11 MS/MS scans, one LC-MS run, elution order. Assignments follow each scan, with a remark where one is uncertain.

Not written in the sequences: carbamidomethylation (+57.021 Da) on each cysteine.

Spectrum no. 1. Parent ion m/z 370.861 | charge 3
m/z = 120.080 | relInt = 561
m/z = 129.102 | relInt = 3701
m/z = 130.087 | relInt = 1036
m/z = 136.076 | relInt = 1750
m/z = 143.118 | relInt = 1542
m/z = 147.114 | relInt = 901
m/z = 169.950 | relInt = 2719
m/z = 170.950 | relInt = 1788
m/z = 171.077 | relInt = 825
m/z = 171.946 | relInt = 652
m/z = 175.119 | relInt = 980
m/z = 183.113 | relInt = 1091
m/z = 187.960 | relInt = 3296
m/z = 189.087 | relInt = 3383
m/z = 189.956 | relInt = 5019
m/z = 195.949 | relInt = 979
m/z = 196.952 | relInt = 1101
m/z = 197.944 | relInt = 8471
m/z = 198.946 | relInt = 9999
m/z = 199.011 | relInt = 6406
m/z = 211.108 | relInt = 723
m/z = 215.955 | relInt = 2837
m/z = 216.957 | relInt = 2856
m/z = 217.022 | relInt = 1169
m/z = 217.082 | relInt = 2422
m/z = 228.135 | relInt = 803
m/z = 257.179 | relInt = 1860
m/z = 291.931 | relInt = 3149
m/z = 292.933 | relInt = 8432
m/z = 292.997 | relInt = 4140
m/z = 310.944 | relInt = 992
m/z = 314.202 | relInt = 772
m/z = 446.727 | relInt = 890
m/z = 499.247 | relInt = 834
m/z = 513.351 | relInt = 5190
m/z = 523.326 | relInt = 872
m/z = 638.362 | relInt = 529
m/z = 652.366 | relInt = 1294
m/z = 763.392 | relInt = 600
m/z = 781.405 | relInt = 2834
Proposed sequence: ISEEESK(+14.02)FK [speculative]
Peak identities: {"F immonium": 120.080, "y1-H2O": 129.102, "y1-NH3": 130.087, "y1": 147.114, "b2-H2O": 183.113, "y7-H2O(2+)": 446.727, "y8(2+)": 499.247, "y4": 523.326, "y5": 652.366, "y6": 781.405}

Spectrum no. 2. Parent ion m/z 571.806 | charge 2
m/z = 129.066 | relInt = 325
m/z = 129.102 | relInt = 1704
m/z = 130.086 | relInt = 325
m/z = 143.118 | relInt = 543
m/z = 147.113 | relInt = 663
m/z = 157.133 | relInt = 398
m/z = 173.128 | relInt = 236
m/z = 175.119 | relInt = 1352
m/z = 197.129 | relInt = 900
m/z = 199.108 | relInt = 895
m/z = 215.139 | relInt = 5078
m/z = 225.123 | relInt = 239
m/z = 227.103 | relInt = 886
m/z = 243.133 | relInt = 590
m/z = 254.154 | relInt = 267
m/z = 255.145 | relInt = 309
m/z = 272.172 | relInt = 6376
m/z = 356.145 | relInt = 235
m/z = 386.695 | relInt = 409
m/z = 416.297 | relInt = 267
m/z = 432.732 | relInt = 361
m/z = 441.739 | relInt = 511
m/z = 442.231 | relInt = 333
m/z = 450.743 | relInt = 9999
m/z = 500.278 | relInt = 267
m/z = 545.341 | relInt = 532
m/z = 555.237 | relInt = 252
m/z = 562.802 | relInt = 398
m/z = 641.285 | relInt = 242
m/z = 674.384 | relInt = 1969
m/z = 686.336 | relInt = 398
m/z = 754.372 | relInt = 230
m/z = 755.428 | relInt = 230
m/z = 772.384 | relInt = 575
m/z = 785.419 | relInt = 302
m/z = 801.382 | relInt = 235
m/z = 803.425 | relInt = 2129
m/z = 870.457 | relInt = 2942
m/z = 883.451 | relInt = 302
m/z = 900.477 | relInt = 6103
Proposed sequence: EIPEEER(+14.02)VK [fair]; alternatively EIPEEE(+14.02)RVK [speculative]
Peak identities for the leading candidate: {"y1-H2O": 129.102, "y1-NH3": 130.086, "y1": 147.113, "internal PE-CO": 199.108, "a2": 215.139, "b2-H2O": 225.123, "internal PE": 227.103, "b2": 243.133, "internal PEE": 356.145, "y3": 416.297, "y7-H2O(2+)": 441.739, "y7-NH3(2+)": 442.231, "y7(2+)": 450.743, "y4": 545.341, "p-H2O(2+)": 562.802, "y5": 674.384, "internal PEEER(+14.02)V": 754.372, "y6-H2O": 785.419, "y6": 803.425, "y7-NH3": 883.451, "y7": 900.477}

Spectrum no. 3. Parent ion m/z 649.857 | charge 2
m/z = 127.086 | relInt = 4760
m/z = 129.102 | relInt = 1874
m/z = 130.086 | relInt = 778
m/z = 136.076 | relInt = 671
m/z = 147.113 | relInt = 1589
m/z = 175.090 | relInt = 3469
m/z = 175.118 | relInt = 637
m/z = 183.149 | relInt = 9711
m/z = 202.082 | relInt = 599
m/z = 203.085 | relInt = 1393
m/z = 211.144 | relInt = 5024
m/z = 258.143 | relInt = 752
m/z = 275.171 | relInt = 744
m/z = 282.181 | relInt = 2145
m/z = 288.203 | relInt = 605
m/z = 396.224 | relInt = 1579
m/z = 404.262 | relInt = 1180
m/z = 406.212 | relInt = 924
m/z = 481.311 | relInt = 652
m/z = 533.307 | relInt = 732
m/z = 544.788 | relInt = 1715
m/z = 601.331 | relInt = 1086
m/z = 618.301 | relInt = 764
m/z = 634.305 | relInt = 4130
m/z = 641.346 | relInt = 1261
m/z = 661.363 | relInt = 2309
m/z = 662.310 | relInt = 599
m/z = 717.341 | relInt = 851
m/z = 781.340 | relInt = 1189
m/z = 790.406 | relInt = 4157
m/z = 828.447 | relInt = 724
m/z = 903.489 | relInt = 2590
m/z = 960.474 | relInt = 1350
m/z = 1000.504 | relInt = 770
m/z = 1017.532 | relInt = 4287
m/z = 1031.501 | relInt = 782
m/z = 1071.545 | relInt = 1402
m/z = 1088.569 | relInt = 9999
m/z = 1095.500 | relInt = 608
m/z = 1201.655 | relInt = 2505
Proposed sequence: PLANLEQETRK [firm]
Intensity explained: 68%
Cleavage: one end was not made by the enzyme
Peak identities: {"y1-H2O": 129.102, "y1-NH3": 130.086, "y1": 147.113, "a2": 183.149, "b2": 211.144, "b3": 282.181, "b4": 396.224, "y3": 404.262, "y4": 533.307, "y9(2+)": 544.788, "y10(2+)": 601.331, "p-NH3(2+)": 641.346, "y5": 661.363, "y6": 790.406, "y7": 903.489, "y8-NH3": 1000.504, "y8": 1017.532, "y9-NH3": 1071.545, "y9": 1088.569, "y10": 1201.655}

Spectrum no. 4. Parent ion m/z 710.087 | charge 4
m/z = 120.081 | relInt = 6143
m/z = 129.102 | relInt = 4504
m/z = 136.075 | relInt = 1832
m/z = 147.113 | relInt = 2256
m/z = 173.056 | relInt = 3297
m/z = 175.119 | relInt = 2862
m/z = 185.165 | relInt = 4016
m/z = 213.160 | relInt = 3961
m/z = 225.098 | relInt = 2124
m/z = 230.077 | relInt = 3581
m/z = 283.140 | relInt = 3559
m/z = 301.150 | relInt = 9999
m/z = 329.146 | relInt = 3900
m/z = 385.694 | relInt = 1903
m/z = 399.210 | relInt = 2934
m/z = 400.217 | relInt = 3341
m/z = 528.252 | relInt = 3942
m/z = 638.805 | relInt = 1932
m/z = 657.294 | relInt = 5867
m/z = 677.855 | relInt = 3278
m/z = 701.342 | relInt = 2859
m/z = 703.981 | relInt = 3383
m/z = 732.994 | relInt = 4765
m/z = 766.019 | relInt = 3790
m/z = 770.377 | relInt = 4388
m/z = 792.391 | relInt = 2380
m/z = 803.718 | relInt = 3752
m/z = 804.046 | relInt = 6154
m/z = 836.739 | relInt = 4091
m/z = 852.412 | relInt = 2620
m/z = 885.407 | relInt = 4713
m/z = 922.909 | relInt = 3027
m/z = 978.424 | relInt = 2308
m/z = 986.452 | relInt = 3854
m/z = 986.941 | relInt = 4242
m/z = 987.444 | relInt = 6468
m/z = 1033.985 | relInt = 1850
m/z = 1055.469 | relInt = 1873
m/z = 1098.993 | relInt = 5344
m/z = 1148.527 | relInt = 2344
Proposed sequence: GN(+0.98)GVVLVSHQGRPGDNDFTDLEEHSR at M+1 [good]
Intensity explained: 83%
Peak identities: {"F immonium": 120.081, "b2": 173.056, "y1": 175.119, "internal VL-CO": 185.165, "internal VL": 213.160, "internal SH": 225.098, "b3": 230.077, "a4": 301.150, "b4": 329.146, "y6(2+)": 385.694, "y3": 399.210, "y4": 528.252, "y5": 657.294, "y18(3+)": 703.981, "y19(3+)": 732.994, "y20(3+)": 766.019, "y6": 770.377, "y21(3+)": 803.718, "y21(3+) 13C": 804.046, "y22(3+)": 836.739, "b17(2+)": 852.412, "y7": 885.407, "y16(2+)": 922.909, "y17-NH3(2+)": 978.424, "y8": 986.452, "y17(2+)": 986.941, "y17(2+) 13C": 987.444, "b20(2+)": 1033.985, "y18(2+)": 1055.469, "y19(2+)": 1098.993, "y20(2+)": 1148.527}

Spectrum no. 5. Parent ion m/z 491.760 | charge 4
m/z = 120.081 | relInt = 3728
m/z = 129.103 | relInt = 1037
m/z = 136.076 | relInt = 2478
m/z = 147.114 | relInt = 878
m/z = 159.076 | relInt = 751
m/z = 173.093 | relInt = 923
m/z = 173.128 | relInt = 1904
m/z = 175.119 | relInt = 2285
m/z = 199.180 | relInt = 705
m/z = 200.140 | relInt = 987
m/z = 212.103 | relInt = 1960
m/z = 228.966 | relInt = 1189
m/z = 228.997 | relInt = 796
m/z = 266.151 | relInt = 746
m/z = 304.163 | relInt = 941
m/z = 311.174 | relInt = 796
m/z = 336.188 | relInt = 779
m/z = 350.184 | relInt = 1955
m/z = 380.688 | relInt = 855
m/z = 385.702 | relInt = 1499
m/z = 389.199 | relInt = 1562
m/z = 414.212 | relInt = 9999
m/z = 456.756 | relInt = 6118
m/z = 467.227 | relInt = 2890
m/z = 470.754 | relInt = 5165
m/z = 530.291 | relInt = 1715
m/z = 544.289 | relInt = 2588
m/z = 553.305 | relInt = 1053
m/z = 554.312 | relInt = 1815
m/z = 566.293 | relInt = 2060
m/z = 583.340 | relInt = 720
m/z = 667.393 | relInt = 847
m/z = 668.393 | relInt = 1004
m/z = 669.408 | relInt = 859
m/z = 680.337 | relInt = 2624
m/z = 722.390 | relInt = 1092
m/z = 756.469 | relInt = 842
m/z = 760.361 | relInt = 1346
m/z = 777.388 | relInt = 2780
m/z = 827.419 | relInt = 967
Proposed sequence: RYELHAGVFIPNVYER at M+1 [firm]
Intensity explained: 58%
Peak identities: {"F immonium": 120.081, "Y immonium": 136.076, "y1": 175.119, "internal PN": 212.103, "y2": 304.163, "internal PNV": 311.174, "b5(2+)": 350.184, "y6-NH3(2+)": 380.688, "b6(2+)": 385.702, "y6(2+)": 389.199, "b7(2+)": 414.212, "y3": 467.227, "b4-H2O": 544.289, "y4": 566.293, "y5": 680.337, "y6-NH3": 760.361, "y6": 777.388, "b7": 827.419}

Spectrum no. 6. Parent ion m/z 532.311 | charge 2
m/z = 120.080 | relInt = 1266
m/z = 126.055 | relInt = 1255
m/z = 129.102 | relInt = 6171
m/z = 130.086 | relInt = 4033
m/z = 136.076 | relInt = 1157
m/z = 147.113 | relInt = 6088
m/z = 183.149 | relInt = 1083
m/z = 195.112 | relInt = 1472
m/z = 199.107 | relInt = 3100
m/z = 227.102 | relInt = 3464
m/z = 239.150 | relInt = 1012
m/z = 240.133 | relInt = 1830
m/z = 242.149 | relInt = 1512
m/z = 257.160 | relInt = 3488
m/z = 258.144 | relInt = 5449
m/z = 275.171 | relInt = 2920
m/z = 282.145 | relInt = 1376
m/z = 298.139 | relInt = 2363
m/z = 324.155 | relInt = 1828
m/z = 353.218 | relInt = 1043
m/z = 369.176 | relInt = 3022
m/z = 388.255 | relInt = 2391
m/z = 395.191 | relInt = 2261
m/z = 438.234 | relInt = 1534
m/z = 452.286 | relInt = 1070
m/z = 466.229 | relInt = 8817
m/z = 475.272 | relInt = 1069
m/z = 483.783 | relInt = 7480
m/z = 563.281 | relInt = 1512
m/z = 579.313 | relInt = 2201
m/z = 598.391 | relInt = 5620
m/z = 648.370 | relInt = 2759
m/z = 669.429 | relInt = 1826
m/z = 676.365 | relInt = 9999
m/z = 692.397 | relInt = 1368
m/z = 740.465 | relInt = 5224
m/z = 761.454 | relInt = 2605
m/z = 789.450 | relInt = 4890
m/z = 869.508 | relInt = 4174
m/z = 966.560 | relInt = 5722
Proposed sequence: PPEAAPILQK [firm]
Intensity explained: 93%
Cleavage: one end was not made by the enzyme
Peak identities: {"y1-H2O": 129.102, "y1-NH3": 130.086, "y1": 147.113, "b2": 195.112, "internal PE-CO": 199.107, "internal PE": 227.102, "internal AAP": 240.133, "internal LQ": 242.149, "y2-H2O": 257.160, "y2-NH3": 258.144, "y2": 275.171, "internal PEA": 298.139, "b3": 324.155, "internal AAPI": 353.218, "internal PEAA": 369.176, "y3": 388.255, "b4": 395.191, "a5": 438.234, "internal PILQ": 452.286, "b5": 466.229, "y9-NH3(2+)": 475.272, "y9(2+)": 483.783, "b6": 563.281, "internal PEAAPI": 579.313, "y5": 598.391, "a7": 648.370, "y6": 669.429, "b7": 676.365, "y7": 740.465, "a8": 761.454, "b8": 789.450, "y8": 869.508, "y9": 966.560}

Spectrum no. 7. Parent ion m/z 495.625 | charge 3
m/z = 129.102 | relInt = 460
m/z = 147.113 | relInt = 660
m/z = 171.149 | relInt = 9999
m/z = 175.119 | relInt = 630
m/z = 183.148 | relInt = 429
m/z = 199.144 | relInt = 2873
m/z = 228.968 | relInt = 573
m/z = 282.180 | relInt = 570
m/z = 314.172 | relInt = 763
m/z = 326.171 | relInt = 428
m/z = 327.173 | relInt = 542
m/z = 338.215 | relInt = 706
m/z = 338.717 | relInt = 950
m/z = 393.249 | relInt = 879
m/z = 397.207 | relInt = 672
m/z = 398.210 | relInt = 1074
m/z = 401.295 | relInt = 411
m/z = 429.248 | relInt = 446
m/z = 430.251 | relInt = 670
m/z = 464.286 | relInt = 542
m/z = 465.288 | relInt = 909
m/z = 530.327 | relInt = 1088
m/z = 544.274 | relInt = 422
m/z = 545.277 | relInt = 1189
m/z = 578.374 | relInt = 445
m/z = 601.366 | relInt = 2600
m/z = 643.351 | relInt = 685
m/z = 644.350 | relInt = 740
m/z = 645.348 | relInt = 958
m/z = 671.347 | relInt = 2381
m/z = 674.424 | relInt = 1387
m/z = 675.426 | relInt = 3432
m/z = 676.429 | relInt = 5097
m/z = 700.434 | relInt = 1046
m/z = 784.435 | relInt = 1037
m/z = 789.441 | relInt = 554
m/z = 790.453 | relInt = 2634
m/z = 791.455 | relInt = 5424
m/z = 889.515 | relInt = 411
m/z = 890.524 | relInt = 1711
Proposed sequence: RGGIGTELVAELIR at M+1 [good]
Intensity explained: 18%
Peak identities: {"y1": 175.119, "b7-H2O(2+)": 327.173, "y4": 530.327, "y5": 601.366, "a7": 643.351, "a7 13C": 644.350, "b7": 671.347, "y6": 700.434, "b8": 784.435}

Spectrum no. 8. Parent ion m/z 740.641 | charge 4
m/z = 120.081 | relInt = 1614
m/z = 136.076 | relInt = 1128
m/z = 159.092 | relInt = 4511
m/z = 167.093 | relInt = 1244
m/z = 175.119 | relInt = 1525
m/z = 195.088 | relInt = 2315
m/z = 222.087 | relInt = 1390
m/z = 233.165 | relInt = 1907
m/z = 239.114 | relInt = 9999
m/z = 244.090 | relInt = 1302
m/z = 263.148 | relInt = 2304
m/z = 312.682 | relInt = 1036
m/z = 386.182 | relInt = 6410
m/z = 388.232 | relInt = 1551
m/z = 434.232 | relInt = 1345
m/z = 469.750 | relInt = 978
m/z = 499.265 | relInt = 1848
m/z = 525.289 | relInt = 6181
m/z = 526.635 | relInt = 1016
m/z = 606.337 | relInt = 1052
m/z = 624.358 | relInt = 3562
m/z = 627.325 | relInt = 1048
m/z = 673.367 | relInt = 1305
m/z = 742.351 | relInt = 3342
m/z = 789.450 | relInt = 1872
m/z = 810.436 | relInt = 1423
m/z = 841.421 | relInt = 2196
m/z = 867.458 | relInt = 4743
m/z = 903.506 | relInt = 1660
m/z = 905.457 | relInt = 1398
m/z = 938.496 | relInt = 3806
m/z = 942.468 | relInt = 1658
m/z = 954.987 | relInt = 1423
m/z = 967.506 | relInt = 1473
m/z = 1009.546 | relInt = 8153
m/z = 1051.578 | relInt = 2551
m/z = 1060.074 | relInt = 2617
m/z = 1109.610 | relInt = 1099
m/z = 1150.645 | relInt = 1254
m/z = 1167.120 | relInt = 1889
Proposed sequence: THFIQDVTPDLDGK(+14.02)EVVLAGWVHNVR [fair]; alternatively THFIQDVTPDLDGKE(+14.02)VVLAGWVHNVR [speculative]
Peak identities for the leading candidate: {"F immonium": 120.081, "W immonium": 159.092, "y1": 175.119, "b2": 239.114, "y4(2+)": 263.148, "y5(2+)": 312.682, "b3": 386.182, "y3": 388.232, "y7(2+)": 434.232, "y8(2+)": 469.750, "b4": 499.265, "y4": 525.289, "y14(3+)": 526.635, "y5": 624.358, "b5": 627.325, "y18(3+)": 673.367, "b6": 742.351, "y14(2+)": 789.450, "y6": 810.436, "b7": 841.421, "y7": 867.458, "y16(2+)": 903.506, "b16(2+)": 905.457, "y8": 938.496, "b8": 942.468, "b17(2+)": 954.987, "y18(2+)": 1009.546, "y9": 1051.578, "y19(2+)": 1060.074, "y20(2+)": 1109.610, "y10": 1150.645, "y21(2+)": 1167.120}

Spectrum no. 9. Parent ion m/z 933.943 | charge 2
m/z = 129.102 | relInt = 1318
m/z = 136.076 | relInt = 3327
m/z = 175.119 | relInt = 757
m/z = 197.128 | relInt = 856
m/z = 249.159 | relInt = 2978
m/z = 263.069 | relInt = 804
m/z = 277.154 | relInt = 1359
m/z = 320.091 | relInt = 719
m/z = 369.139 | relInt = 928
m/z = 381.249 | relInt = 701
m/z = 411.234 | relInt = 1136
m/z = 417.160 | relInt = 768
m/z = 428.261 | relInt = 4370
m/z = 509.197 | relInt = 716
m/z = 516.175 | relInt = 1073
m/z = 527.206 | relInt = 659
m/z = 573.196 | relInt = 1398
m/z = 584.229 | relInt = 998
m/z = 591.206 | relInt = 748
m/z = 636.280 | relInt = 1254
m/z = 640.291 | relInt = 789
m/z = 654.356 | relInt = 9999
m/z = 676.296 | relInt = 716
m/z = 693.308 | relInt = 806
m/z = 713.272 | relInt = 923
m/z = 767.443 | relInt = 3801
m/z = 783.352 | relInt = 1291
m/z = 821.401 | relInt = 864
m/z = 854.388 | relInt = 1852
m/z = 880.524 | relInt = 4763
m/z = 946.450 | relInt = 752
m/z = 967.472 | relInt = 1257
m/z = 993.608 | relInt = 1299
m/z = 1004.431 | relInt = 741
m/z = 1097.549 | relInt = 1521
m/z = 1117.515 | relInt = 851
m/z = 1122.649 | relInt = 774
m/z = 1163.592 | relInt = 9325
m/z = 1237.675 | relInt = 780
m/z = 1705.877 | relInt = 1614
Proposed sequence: unidentified

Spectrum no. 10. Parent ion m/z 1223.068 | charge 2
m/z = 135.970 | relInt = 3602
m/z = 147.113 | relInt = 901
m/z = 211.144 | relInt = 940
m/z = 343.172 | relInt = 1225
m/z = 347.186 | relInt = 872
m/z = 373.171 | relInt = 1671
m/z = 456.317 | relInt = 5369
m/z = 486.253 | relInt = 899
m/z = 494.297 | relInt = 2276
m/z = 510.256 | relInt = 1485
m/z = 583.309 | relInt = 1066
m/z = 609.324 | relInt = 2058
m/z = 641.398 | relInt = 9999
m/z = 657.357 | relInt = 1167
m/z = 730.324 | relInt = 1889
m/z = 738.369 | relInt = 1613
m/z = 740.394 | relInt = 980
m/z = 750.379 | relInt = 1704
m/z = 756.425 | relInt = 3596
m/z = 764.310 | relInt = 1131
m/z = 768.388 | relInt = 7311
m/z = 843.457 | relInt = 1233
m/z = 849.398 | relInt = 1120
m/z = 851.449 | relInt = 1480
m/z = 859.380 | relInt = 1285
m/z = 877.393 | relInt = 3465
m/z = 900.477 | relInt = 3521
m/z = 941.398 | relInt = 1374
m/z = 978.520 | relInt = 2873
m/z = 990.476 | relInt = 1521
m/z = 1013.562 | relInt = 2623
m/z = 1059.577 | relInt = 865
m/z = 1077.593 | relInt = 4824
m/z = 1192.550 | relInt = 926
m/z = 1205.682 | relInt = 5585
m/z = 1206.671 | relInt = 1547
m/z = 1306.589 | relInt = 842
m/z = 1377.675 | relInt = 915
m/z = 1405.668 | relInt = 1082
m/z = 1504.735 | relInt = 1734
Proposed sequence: RADYVTNWWNVVNW(+15.99)DYAEK [tentative]
Peak identities: {"y1": 147.113, "b3": 343.172, "y4": 510.256, "y7": 941.398, "b9": 1192.550, "b10": 1306.589, "a11": 1377.675, "b11": 1405.668, "b12": 1504.735}

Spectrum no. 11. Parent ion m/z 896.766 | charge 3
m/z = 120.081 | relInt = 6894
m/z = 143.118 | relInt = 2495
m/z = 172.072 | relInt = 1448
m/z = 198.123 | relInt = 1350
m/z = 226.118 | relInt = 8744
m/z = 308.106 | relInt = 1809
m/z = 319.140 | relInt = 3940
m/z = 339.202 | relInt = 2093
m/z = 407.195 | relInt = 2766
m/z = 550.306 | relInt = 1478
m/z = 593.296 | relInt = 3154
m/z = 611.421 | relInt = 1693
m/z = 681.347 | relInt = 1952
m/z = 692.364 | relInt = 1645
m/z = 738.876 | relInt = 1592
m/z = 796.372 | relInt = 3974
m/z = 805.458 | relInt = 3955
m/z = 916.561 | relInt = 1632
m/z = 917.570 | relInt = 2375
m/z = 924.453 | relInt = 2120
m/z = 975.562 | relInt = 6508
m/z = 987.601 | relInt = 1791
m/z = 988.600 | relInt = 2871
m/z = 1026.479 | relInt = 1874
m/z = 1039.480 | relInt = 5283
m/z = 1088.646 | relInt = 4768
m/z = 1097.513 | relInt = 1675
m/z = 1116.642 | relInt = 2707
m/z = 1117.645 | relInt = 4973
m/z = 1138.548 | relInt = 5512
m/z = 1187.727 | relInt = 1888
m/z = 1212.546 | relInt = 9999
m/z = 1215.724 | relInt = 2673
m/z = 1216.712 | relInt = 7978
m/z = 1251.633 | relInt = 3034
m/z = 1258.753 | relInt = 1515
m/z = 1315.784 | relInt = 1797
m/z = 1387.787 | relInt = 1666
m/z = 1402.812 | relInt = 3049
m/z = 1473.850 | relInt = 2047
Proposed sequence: MYK(+14.02)LMDVMADPQLVDTMVSVMEK [good]
Intensity explained: 37%
Peak identities: {"internal PQL": 339.202, "y3": 407.195, "b4": 550.306, "y5": 593.296, "b5": 681.347, "y6": 692.364, "y13(2+)": 738.876, "b6": 796.372, "y8": 924.453, "b8": 1026.479, "y9": 1039.480, "b9": 1097.513, "y10": 1138.548, "b10": 1212.546, "y11": 1251.633}

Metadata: Sample conditions: organism: Metallosphaera javensis and Candidatus Micrarchaeota ARM-1; material: whole cells; treatment: co-culture with symbiont ARM-1. Digestion: trypsin. Acquisition details: instrument Orbitrap Exploris 480, fragmentation HCD.